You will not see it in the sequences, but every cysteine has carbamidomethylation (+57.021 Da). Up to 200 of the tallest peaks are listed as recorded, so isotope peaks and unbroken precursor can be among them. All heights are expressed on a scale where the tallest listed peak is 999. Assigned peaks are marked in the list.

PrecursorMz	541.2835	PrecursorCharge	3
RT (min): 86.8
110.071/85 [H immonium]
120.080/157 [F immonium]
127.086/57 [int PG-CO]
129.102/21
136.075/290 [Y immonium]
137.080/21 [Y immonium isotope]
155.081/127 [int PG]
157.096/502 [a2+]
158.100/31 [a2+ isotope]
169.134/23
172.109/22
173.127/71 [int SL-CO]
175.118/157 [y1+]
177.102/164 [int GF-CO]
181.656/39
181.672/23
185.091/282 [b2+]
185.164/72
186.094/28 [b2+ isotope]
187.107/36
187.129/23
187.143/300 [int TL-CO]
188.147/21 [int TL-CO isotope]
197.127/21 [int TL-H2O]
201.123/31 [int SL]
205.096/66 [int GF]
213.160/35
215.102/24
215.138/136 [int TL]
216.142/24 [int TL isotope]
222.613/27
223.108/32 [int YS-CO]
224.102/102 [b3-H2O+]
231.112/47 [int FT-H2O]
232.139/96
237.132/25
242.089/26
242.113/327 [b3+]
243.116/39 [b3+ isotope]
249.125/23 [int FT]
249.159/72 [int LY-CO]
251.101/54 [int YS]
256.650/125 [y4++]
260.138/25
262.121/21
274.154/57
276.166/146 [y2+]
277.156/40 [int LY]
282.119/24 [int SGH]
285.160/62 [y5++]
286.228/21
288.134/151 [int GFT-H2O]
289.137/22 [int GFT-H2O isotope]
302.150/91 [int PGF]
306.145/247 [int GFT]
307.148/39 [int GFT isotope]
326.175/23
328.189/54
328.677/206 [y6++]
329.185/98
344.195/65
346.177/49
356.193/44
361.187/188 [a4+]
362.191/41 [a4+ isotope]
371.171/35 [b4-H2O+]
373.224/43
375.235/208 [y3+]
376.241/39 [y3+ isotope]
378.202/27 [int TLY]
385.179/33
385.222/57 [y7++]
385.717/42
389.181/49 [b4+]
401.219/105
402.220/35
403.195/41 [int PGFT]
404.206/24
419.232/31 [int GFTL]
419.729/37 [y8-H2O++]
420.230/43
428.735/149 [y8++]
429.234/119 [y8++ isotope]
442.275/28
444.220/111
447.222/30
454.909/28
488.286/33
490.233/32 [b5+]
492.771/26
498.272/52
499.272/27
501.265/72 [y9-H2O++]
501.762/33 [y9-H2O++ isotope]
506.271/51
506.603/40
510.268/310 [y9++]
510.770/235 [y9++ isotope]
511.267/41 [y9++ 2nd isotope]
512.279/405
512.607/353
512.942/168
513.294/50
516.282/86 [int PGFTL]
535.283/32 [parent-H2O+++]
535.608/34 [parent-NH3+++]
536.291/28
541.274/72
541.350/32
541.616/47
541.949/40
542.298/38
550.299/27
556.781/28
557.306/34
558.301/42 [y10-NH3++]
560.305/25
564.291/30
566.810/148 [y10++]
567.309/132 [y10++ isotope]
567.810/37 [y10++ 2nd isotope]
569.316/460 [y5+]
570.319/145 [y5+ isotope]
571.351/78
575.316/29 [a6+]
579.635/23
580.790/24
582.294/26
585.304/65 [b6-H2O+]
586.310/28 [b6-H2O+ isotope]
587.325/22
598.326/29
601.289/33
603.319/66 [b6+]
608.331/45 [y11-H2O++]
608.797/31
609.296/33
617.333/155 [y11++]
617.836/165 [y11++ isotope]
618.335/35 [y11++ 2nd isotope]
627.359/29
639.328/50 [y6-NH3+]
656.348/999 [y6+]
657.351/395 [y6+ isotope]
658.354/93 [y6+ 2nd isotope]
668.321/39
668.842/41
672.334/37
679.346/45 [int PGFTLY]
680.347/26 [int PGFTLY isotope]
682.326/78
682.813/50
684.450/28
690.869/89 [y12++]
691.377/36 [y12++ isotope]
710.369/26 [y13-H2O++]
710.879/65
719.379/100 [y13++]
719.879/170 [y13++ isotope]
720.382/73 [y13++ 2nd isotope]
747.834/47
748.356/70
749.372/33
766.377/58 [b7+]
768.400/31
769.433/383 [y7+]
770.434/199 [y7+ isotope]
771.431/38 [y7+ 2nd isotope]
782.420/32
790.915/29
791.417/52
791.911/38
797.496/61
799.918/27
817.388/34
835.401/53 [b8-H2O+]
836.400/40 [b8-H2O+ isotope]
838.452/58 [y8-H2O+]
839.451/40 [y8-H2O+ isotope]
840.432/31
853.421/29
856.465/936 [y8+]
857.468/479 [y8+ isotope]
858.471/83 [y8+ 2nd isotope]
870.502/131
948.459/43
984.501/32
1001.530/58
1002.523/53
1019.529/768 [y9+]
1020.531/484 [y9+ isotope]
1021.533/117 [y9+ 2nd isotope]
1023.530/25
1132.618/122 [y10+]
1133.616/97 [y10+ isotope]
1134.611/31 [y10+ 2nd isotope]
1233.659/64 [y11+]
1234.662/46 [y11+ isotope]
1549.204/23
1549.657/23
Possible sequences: {"SPGFTLYSLSGHVTR": "99%"}
Modifications: none | Formula: C73H112N20O22 | Theoretical neutral mass: 1620.8260 Da | Error: +1.6 ppm | Cleavages seen: 13 of 14 | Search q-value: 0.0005 | Protein: NADH-quinone oxidoreductase subunit F (nuoF, P9WIV7) | Protein positions: 247-261 | Species: Mycobacterium tuberculosis | Precursor neutral mass: 1620.829 Da

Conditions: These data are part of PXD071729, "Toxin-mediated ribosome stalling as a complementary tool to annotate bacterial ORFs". The sample was sourced from Mycobacterium tuberculosis H37Rv. The study uses induction of the ribosome-stalling toxin VapC4 in Mycobacterium tuberculosis to find newly synthesized proteins and help annotate open reading frames. A vapC4 expression plasmid was induced (or not) with anhydrotetracycline in a parental strain and a vapBC4 deletion strain, and nascent proteins were labelled and enriched. Digestion protease: trypsin. Note that the instrument was Orbitrap Eclipse.